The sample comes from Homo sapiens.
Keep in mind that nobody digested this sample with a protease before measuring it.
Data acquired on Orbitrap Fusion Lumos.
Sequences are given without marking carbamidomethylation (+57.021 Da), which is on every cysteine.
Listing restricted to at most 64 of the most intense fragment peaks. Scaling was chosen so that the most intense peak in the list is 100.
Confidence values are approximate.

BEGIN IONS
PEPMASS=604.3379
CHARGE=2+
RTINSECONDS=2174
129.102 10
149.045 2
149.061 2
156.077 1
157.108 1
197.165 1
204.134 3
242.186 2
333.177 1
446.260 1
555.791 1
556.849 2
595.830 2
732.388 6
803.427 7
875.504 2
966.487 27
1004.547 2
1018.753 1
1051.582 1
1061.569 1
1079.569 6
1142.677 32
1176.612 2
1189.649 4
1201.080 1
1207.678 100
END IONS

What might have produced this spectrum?
KIYAGTGALEGK 99%

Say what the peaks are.
204.134 y2; 333.177 y3; 446.260 y4; 732.388 y8; 803.427 y9; 966.487 y10; 1079.569 y11; 242.186 b2; 875.504 b9; 1004.547 b10; 1061.569 b11; 129.102 y1-H2O; 595.830 precursor-NH3 2+